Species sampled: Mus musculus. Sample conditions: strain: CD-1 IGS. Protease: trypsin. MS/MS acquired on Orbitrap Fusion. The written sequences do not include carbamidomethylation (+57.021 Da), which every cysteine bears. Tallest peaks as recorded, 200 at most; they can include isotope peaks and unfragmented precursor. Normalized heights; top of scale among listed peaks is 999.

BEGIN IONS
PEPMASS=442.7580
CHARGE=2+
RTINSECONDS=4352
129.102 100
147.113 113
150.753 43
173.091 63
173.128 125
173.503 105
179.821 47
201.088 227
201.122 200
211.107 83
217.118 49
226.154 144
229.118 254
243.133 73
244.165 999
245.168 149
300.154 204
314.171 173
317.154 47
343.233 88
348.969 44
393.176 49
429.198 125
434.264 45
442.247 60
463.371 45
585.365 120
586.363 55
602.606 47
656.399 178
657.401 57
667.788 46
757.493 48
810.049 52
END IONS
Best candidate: (fo)-SIAELVPK
Estimated probability: 90%
Also possible: none close
Elemental formula: C40H69N9O13
Precursor mass error: -0.0 ppm
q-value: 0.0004
From protein: V-type proton ATPase subunit d 1 (Atp6v0d1, P51863)
Protein positions: 121-128
Peak labels: {"129.102": "y1-H2O", "147.113": "y1", "173.091": "internal AE-CO", "201.088": "internal AE", "201.122": "a2", "211.107": "b2-H2O", "226.154": "y2-H2O", "229.118": "b2", "243.133": "internal EL", "244.165": "y2", "245.168": "y2 13C", "300.154": "b3", "314.171": "internal IAE", "343.233": "y3", "429.198": "b4", "585.365": "y5", "586.363": "y5 13C", "656.399": "y6", "657.401": "y6 13C"}